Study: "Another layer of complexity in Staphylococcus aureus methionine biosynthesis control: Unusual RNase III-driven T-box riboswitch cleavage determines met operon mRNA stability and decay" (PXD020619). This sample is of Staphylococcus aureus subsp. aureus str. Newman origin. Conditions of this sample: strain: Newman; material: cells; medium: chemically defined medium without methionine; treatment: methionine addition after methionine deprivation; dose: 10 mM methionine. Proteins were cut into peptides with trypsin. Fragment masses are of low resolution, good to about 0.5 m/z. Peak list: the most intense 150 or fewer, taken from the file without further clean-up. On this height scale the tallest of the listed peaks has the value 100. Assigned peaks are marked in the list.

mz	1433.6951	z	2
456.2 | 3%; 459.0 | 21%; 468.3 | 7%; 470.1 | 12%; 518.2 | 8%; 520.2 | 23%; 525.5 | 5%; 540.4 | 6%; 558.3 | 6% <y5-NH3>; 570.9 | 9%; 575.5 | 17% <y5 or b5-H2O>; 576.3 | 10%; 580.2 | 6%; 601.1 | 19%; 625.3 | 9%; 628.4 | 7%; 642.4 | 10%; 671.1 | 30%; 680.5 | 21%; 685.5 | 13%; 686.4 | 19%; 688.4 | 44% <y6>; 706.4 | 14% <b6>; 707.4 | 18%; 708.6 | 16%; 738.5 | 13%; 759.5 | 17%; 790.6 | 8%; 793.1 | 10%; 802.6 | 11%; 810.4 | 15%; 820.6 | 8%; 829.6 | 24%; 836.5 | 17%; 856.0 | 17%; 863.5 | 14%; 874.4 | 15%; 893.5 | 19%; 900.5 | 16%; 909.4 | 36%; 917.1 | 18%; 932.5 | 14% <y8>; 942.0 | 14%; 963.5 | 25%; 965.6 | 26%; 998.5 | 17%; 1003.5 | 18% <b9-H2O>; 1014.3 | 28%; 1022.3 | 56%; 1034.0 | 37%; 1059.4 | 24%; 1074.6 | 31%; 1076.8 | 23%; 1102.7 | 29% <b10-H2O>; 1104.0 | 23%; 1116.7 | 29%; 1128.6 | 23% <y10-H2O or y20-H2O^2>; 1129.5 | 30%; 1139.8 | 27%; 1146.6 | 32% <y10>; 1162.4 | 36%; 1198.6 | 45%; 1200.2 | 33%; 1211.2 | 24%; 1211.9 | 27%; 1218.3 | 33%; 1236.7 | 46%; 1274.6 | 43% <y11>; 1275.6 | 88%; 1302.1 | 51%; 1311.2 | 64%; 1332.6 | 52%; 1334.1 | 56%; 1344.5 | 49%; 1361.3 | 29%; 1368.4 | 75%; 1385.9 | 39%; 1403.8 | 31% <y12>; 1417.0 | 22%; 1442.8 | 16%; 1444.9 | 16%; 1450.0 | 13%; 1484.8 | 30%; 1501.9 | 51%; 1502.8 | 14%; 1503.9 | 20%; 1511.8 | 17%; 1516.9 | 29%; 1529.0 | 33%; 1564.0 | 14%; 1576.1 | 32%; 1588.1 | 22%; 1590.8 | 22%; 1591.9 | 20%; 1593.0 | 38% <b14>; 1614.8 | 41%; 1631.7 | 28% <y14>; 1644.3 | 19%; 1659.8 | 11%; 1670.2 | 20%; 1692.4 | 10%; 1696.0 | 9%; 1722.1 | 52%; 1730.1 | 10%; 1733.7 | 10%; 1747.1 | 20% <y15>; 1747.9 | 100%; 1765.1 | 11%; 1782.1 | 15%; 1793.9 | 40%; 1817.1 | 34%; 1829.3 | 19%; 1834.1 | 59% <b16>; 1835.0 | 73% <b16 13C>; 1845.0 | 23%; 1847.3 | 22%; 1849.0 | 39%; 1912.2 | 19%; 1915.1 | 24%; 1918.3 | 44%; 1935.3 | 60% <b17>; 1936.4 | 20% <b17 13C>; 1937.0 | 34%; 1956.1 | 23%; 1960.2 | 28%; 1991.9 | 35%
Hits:
1. STIQYISDLVDEVEKLTDEIEQANN: confident
Precursor error: -0.4 ppm | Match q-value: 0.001